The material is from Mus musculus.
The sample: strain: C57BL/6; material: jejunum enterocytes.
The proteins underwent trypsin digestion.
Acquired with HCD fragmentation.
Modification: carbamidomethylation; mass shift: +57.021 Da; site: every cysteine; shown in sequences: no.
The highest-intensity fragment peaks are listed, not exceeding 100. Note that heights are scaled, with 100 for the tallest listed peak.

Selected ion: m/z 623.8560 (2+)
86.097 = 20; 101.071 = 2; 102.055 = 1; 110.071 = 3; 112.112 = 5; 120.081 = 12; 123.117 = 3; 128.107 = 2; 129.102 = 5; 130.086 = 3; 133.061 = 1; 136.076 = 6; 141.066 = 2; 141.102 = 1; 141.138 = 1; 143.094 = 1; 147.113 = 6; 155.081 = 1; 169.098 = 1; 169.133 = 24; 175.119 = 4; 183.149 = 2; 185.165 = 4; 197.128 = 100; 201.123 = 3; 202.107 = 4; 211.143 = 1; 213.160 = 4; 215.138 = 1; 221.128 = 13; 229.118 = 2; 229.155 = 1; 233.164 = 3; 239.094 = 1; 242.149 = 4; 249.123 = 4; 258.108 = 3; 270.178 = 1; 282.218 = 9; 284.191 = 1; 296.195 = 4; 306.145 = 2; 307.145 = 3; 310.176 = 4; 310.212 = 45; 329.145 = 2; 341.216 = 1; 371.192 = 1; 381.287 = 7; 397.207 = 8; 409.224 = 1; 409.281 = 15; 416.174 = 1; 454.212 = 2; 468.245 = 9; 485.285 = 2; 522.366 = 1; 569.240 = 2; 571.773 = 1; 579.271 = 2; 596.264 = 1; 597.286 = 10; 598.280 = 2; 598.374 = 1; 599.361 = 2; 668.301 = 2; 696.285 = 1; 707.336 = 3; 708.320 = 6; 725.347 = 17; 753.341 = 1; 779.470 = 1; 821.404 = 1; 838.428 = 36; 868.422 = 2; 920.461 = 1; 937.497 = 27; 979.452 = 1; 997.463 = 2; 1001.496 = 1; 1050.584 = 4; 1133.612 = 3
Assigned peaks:
197.128 b(2)
310.212 b(3)
838.428 y(7)
937.497 y(8)
169.133 a(2)
86.097 imm L/I
725.347 y(6)
409.281 b(4)
597.286 y(5)
468.245 y(4)
282.218 a(3)
397.207 y(3)
381.287 a(4)
708.320 y(6)-NH3
136.076 imm Y
147.113 y(1)
129.102 y(1)-H2O
112.112 a(1)
185.165 internal IV-CO
1050.584 y(9)
213.160 internal IV
310.176 y(2)
242.149 internal LQ
707.336 y(6)-H2O
130.086 y(1)-NH3
258.108 internal QE
329.145 internal QEA
101.071 imm Q
579.271 y(5)-H2O
522.366 b(5)
371.192 internal LQE
102.055 imm E
341.216 internal VLQ
416.174 internal QEAS
779.470 b(7)
821.404 y(7)-NH3
Peptide: [Delta:H(2)C(2)]-LGIVLQEASYK
ID confidence: fairly high, 85%
Mods: an acetaldehyde adduct on the N-terminus
Calculated mass: 1245.6969 Da
Intensity explained: 79%
Bond coverage: 9 of 10
Precursor neutral mass: 1245.697 Da